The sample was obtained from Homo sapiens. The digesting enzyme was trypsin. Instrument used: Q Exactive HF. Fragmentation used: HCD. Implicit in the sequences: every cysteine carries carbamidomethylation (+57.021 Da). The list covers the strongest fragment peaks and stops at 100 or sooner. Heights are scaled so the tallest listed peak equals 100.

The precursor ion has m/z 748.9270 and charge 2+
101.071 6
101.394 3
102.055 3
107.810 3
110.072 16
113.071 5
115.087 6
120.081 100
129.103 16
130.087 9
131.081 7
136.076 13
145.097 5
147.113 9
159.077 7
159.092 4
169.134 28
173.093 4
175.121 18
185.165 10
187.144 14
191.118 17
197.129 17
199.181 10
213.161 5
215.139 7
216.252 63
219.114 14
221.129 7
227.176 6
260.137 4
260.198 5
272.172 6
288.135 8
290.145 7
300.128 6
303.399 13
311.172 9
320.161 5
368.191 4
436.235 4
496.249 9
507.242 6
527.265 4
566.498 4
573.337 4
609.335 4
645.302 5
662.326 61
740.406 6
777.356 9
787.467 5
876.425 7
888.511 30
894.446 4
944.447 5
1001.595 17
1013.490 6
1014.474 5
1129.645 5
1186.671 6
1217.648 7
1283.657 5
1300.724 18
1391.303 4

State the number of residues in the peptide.
14 amino acid residues.

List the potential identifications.
PVNGQITTIAVLDR
Confidence in the match: 99%

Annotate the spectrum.
ion	m/z
immonium Q	101.07
a_2	169.13
y_1	175.12
b_2	197.13
y_2	290.15
internal NGQ	300.13
b_3	311.17
b_4	368.19
b_5	496.25
y_5	573.34
b_6	609.34
p-NH3^2	740.41
y_7	787.47
y_8	888.51
y_9	1001.60
y_10	1129.65
y_11	1186.67
y_12	1300.72

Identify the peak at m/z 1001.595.
The ion at m/z 1001.595 is y_9, corresponding to the last 9 residues (ITTIAVLDR), charge 1+.

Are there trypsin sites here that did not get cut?
None present.